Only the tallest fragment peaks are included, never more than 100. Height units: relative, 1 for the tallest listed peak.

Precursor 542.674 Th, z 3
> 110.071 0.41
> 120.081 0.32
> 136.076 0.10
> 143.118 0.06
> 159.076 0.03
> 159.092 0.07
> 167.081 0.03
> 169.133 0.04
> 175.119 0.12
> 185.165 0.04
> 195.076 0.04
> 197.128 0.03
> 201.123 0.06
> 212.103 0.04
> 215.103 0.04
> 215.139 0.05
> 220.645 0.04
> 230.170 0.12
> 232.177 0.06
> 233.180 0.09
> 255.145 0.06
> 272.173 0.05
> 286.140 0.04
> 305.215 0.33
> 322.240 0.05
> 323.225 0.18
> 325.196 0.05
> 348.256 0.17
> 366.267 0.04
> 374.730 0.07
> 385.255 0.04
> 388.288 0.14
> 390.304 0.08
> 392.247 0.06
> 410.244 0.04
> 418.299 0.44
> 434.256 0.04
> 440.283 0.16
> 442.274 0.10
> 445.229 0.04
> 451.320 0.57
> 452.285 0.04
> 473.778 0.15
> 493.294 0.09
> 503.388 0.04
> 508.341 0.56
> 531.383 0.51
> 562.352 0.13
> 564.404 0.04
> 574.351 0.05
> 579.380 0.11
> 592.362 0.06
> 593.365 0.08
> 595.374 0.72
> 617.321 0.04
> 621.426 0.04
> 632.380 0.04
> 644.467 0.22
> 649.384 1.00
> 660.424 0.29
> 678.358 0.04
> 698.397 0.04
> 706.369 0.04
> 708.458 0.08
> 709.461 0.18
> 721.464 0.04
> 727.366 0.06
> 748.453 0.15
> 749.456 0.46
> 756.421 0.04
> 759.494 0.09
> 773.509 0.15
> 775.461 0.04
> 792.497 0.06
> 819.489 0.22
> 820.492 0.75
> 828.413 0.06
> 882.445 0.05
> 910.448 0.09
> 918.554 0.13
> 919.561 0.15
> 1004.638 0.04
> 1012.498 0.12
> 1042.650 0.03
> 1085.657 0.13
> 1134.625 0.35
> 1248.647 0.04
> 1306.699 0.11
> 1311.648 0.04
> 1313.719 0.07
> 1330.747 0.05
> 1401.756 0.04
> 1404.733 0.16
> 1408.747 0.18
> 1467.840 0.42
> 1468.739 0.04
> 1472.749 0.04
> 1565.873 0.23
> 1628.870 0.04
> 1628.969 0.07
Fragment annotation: 451.320 (y1+ +K[TMTpro]), 508.341 (y2+ +G), 595.374 (y3+ +S), 708.458 (y4+ +L), 392.247 (b1+ +[TMTpro]-S), 493.294 (b2+ +T), 592.362 (b3+ +V), 649.384 (b4+ +G), 748.453 (b5+ +V), 819.489 (b6+ +A), 918.554 (b7+ +V), 574.351 (b3-H2O+), 305.215 (tag ion)
Sequence: [TMTpro]-STVGVAVLSGK[TMTpro] (confidence 99%)
Modified residues: a TMTpro tag on the N-terminus and a TMTpro tag on K11 | Chemical formula: C60[13C]14H130N14[15N]4O21 | Monoisotopic mass: 1625.0009 Da | Matched intensity: 29% | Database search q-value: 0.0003 | Species: Rattus norvegicus

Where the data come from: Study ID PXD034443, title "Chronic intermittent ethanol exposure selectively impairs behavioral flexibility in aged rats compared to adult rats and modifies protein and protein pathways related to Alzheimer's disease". Species of origin: Rattus norvegicus. Recorded for this sample: material: hippocampus; time: aged (70 weeks old at start); tmt mix: ethanol gavage and water gavage rats; fraction: 15. Protein digestion was performed with trypsin. Instrument used: Q Exactive HF.